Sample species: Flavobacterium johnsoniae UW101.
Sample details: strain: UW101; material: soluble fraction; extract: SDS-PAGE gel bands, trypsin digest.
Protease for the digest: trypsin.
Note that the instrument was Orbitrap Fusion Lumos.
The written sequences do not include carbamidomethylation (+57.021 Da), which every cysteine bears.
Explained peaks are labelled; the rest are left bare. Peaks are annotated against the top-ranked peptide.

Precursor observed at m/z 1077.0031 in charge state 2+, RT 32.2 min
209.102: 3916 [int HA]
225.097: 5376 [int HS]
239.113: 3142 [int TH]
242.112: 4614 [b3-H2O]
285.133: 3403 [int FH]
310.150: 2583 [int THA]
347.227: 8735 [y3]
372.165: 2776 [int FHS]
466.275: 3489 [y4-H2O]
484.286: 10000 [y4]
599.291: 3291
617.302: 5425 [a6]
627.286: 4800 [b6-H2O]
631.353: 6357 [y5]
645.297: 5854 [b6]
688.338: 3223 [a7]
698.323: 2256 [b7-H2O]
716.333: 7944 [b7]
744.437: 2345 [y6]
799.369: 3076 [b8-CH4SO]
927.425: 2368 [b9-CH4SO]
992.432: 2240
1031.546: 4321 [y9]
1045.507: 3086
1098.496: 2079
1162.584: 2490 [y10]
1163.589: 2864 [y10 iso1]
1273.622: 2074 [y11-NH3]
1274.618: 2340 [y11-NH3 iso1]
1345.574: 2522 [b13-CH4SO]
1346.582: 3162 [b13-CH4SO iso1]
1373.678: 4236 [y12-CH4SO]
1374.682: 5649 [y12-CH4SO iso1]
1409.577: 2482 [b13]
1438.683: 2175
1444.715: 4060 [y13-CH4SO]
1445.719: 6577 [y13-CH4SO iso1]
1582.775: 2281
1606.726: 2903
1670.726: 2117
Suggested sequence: ATSFTHAM[Oxidation]QMGTEIFHSLK
Confidence: fairly confident
Modified residues: oxidation on M8 | Bonds covered: 8 of 18 | Residues the ladder does not order: A1-H6, M8-Q9, G11-E13, S17-K19